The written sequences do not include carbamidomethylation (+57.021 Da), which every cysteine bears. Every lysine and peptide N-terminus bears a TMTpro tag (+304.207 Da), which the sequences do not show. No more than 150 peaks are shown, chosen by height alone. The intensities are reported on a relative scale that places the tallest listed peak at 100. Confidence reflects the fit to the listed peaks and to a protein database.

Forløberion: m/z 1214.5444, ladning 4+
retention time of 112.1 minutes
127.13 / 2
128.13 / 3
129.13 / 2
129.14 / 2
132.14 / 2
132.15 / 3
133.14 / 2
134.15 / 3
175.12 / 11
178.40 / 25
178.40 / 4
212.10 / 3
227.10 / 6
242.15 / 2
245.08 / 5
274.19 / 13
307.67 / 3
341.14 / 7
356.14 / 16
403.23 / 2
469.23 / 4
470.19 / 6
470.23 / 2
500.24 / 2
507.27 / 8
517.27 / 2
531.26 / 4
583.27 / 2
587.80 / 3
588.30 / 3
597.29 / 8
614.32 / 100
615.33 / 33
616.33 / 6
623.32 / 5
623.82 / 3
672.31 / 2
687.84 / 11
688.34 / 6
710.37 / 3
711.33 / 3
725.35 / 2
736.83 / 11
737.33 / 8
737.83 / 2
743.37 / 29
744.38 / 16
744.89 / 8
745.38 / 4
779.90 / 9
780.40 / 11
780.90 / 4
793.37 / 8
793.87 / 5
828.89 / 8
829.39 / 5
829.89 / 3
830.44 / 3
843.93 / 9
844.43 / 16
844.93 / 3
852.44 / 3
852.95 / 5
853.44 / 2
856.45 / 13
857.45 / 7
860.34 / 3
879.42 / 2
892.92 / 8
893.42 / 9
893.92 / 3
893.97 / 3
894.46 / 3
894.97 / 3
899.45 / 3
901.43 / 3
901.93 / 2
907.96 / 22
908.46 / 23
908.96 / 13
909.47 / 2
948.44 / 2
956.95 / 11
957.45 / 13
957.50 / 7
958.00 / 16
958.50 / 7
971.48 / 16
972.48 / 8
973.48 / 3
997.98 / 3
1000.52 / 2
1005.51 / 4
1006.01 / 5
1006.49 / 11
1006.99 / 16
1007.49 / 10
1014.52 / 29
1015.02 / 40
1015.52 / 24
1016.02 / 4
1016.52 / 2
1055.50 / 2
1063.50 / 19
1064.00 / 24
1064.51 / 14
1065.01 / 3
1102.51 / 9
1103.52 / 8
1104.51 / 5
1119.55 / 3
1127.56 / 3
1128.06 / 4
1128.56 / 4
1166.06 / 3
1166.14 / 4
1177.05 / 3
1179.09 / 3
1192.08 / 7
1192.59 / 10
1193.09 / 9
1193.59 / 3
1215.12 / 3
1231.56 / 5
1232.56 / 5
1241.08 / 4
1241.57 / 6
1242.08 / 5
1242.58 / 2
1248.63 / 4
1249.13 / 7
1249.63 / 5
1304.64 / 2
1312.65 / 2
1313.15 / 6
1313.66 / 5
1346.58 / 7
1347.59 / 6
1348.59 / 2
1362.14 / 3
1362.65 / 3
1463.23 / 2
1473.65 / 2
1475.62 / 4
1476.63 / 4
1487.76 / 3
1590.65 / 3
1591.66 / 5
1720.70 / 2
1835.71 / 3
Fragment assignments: y1 +R at 175.12 | y2 +V at 274.19 | y3 +E at 403.23 | y4 +N at 517.27 | y5 +P at 614.32 | y5^2 at 307.67 | y6 +E at 743.37 | y7 +L at 856.45 | y8 +D at 971.48 | y9 +M at 1102.51 | y10 +E at 1231.56 | y11 +D at 1346.58 | y12 +E at 1475.62 | y13 +D at 1590.65 | b2 +SD at 507.27 | b9^2 at 672.31 | b10^2 +E at 736.83 | b11^2 +L at 793.37 | b12^2 +A at 828.89 | b13^2 +Q at 892.92 | b14^2 +Q at 956.95 | b15^2 +V at 1006.49 | b16^2 +N at 1063.50 | b19^2 +PEE at 1241.08 | y4-17 at 500.24 | y5-17 at 597.29 | y6-18 at 725.35 | b7-98^2 at 531.26 | b8-98^2 at 587.80 | b9-98^2 at 623.32 | b10-98^2 at 687.84 | b11-98 at 1487.76 | b12-98^2 at 779.90 | b13-98^2 at 843.93 | b14-98^2 at 907.96 | b14-17^2 at 948.44 | b15-98^2 at 957.50 | b15-17^2 at 997.98 | b16-98^2 at 1014.52 | b18-98^2 at 1127.56 | b19-98^2 at 1192.08 | b19-17^2 at 1232.56 | b20-98^2 at 1248.63 | b21-98^2 at 1312.65 | int NP at 212.10 | int PE at 227.10 | int IQ at 242.15 | int ED at 245.08 | int NPE at 341.14 | int PEE at 356.14 | int PEEI at 469.23 | int NPEE at 470.19 | int QQVN at 470.23 | int PEEIQL at 710.37 | reporter at 127.13 | reporter at 128.13 | reporter at 129.13 | reporter at 129.14 | reporter at 132.14 | reporter at 132.15 | reporter at 133.14 | reporter at 134.15 | b8-98^2 M+1 at 588.30 | y5 M+1 at 615.33 | y5 M+2 at 616.33 | b9-98^2 M+1 at 623.82 | b10-98^2 M+1 at 688.34 | b10^2 M+1 at 737.33 | b10^2 M+2 at 737.83 | y6 M+1 at 744.38 | y6 M+2 at 745.38 | b12-98^2 M+1 at 780.40 | b12-98^2 M+2 at 780.90 | b11^2 M+1 at 793.87 | b12^2 M+1 at 829.39 | b12^2 M+2 at 829.89 | b13-98^2 M+1 at 844.43 | b13-98^2 M+2 at 844.93 | y7 M+1 at 857.45 | b13^2 M+1 at 893.42 | b13^2 M+2 at 893.92 | b14-98^2 M+1 at 908.46 | b14-98^2 M+2 at 908.96 | b14-98^2 M+3 at 909.47 | b14^2 M+1 at 957.45 | b15-98^2 M+1 at 958.00 | b15-98^2 M+2 at 958.50 | y8 M+1 at 972.48 | y8 M+2 at 973.48 | b15^2 M+1 at 1006.99 | b15^2 M+2 at 1007.49 | b16-98^2 M+1 at 1015.02 | b16-98^2 M+2 at 1015.52 | b16-98^2 M+3 at 1016.02 | b16^2 M+1 at 1064.00 | b16^2 M+2 at 1064.51 | b16^2 M+3 at 1065.01 | y9 M+1 at 1103.52 | y9 M+2 at 1104.51 | b18-98^2 M+1 at 1128.06 | b18-98^2 M+2 at 1128.56 | b19-98^2 M+1 at 1192.59 | b19-98^2 M+2 at 1193.09 | b19-98^2 M+3 at 1193.59 | b19^2 M+1 at 1241.57 | b19^2 M+2 at 1242.08 | b19^2 M+3 at 1242.58 | b20-98^2 M+1 at 1249.13 | b20-98^2 M+2 at 1249.63 | b21-98^2 M+1 at 1313.15 | b21-98^2 M+2 at 1313.66 | y11 M+1 at 1347.59 | y11 M+2 at 1348.59 | y12 M+1 at 1476.63 | y13 M+1 at 1591.66
Putative peptide: SDAS(+79.97)REELAELAQQVNPEEIQLGEDEDEDEMDLEPNEVR (prob. 0.98)
Molecular formula: C190[13C]7H314N51[15N]2O85PS
Calculated monoisotopic mass: 4854.1511 Da
Mass error: -0.5 ppm
Explained intensity: 88%
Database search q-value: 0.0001

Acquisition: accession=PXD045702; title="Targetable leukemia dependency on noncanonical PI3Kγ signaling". The specimen is from Homo sapiens. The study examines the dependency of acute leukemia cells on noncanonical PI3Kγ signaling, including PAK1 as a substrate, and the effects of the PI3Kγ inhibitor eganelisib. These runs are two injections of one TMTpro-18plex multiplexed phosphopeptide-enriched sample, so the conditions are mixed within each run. Sample conditions: extract: phosphopeptide enrichment (Fe-NTA). Digested with trypsin. Fragmentation: HCD; instrument: Orbitrap Fusion Lumos.